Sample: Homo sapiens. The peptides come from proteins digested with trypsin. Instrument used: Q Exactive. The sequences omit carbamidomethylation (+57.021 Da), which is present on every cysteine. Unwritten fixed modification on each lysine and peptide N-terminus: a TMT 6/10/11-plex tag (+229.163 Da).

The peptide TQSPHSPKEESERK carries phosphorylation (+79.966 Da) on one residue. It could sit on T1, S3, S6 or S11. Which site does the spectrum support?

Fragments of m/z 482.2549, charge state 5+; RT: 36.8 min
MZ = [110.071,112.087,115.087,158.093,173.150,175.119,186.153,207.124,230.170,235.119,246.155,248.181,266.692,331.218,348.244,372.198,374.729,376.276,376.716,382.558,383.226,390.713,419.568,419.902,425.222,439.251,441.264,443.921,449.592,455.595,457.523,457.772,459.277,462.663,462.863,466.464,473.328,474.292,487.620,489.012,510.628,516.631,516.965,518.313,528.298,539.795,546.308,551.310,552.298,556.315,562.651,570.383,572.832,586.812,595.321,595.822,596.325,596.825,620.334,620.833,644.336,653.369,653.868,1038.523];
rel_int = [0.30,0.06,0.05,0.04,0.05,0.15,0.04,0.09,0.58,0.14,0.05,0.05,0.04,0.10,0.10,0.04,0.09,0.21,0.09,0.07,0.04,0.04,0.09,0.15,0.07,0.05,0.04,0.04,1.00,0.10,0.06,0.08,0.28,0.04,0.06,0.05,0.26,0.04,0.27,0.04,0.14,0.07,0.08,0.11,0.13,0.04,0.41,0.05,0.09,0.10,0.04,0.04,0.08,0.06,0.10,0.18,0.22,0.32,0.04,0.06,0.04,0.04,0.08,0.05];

Ion(s) b_5++ at 390.713 and b_3 at 546.308: match for S6, no match for S3. The site that agrees with b_5++ at 390.713, b_2 at 459.277 and b_3 at 546.308 is S6 and not T1. Compatible with y_4++ at 374.729, y_5++ at 439.251 and y_8+++ at 487.620: S6. Not compatible: S11. Localized to S6: TQSPHS[Phospho]PKEESERK.

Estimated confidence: 90%
Annotated peaks: y_1 376.276, y_2++ 266.692, y_4++ 374.729, y_5++ 439.251, y_8+++ 487.620, b_1 331.218, b_2 459.277, b_3 546.308, b_5++ 390.713, b_2-H2O 441.264, b_3-H2O 528.298, b_6-H3PO4++ 425.222, a_3 518.313, precursor-H3PO4^5 462.663, imm H 110.071, imm R-NH3 112.087, tag ion 230.170, precursor-H3PO4^5 M+1 462.863